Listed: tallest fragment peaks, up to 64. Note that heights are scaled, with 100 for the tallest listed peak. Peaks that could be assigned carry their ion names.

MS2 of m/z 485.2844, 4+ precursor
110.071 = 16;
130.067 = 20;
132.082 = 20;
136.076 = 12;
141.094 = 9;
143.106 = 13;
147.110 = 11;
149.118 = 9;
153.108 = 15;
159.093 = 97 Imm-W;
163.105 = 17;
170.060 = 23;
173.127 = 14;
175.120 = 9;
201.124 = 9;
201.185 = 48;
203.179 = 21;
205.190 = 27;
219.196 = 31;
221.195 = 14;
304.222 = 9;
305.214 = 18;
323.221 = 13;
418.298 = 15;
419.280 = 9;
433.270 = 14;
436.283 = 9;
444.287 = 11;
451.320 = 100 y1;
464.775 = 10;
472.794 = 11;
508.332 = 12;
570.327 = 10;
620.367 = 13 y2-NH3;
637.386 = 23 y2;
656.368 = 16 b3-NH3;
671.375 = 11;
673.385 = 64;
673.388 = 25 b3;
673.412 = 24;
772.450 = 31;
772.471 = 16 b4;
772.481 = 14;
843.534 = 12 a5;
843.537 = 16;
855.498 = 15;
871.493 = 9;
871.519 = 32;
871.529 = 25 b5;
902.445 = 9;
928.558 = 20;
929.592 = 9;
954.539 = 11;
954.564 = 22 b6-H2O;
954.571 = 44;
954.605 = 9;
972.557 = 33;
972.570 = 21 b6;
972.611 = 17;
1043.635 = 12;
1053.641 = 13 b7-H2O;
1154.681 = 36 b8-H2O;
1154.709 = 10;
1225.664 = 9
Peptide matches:
* [+304.2054]-RPDVVTVTEWK[+304.2054] (confident, 99%)
Precursor mass error: -5.7 ppm
Bonds covered: 6 of 10
Protein match: N-acetyllactosaminide alpha-1,3-galactosyltransferase (GGTA1, Q8HY56)
Residues: 96-106
Residues whose order the peaks leave open: R1-D3, V7-E9

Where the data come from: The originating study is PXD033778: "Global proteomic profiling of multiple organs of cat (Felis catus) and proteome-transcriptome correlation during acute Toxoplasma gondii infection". Sample species: Felis catus. Conditions of this sample: time: 7 days post-infection. Digest: trypsin. Spectra were acquired on TripleTOF 5600.